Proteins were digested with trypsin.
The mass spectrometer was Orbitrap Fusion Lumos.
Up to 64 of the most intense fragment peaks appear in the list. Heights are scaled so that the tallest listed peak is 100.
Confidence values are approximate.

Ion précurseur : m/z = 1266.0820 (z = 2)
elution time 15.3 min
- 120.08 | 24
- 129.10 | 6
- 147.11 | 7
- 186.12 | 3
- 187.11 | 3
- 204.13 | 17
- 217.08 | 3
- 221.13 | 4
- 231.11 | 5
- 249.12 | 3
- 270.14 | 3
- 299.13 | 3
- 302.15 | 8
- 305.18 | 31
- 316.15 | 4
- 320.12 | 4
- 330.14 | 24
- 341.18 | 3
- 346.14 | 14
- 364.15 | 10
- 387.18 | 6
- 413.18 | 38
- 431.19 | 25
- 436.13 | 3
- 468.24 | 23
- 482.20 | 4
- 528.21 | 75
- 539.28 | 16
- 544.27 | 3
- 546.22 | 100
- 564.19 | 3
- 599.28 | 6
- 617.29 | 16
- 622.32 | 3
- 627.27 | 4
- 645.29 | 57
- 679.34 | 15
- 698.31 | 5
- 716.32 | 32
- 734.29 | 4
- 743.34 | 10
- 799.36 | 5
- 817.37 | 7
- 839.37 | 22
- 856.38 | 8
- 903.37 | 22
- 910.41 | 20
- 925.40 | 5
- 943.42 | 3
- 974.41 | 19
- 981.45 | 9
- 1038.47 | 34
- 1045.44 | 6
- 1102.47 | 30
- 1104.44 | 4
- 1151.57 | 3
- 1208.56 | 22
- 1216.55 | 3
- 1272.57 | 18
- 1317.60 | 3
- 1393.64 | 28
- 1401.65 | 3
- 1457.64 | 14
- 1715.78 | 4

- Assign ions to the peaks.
  120.08 (F immonium); 129.10 (y1-H2O); 147.11 (y1); 186.12 (y2-H2O); 187.11 (y2-NH3); 204.13 (y2); 217.08 (int TD); 221.13 (int FT-CO); 231.11 (int FT-H2O); 249.12 (int FT); 302.15 (a3); 305.18 (y3); 316.15 (int TDV); 330.14 (b3); 346.14 (int FTD-H2O); 364.15 (int FTD); 413.18 (b4-H2O); 431.19 (b4); 436.13 (int AC(+57.02)GM(+15.99)); 468.24 (y4); 528.21 (b5-H2O); 539.28 (y5); 546.22 (b5); 617.29 (a6); 622.32 (y6-CH4SO); 627.27 (b6-H2O); 645.29 (b6); 679.34 (y7-CH4SO); 698.31 (b7-H2O); 716.32 (b7); 743.34 (y7); 799.36 (b8-H2O); 817.37 (b8); 839.37 (y8-CH4SO); 856.38 (b9-H2O); 903.37 (y8); 910.41 (y9-CH4SO); 943.42 (b10-H2O); 974.41 (y9); 981.45 (y10-CH4SO); 1038.47 (y11-CH4SO); 1045.44 (y10); 1102.47 (y11); 1208.56 (y13-CH4SO); 1272.57 (y13); 1457.64 (y15)

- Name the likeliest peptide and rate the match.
  (-17.03)-QAFTDVATGSLGQGLGAAC(+57.02)GM(+15.99)AYTGK [0.99]

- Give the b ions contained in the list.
  b3, b4, b5, b6, b7 and b8.

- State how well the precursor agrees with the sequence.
  Theoretical m/z = 1266.0807, thus error = +1.0 ppm.